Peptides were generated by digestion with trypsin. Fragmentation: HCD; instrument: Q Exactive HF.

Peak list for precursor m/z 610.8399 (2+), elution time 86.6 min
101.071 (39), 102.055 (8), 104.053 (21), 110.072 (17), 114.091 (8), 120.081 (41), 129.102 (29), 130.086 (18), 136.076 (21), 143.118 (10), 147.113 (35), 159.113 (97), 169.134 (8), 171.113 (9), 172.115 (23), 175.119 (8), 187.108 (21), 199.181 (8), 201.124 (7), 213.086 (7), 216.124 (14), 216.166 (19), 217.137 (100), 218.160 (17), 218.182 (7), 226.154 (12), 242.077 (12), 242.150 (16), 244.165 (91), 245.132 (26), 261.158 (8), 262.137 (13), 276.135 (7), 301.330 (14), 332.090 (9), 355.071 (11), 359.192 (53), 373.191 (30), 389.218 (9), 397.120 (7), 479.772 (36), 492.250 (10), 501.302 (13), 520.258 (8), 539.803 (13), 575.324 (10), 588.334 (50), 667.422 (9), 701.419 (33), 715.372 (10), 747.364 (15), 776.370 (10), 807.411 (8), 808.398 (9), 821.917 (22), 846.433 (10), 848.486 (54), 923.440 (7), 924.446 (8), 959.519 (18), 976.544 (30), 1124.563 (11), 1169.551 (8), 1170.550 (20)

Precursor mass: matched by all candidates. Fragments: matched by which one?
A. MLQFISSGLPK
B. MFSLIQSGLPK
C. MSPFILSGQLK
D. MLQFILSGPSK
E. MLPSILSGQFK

Select A (MLQFISSGLPK).

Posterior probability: 99%
Ion assignments:
ion	m/z
immonium Q	101.071
immonium M	104.053
immonium F	120.081
y1-H2O	129.102
y1-NH3	130.086
int GL-CO	143.118
y1	147.113
int GL	171.113
int IS	201.124
a2	217.137
y2-H2O	226.154
y5-H2O²⁺	242.150
y2	244.165
b2	245.132
int FI	261.158
int QF	276.135
b3	373.191
int LQF	389.218
y9-H2O²⁺	479.772
y5	501.302
b4	520.258
y6	588.334
y7	701.419
b7	807.411
y8	848.486
y9	976.544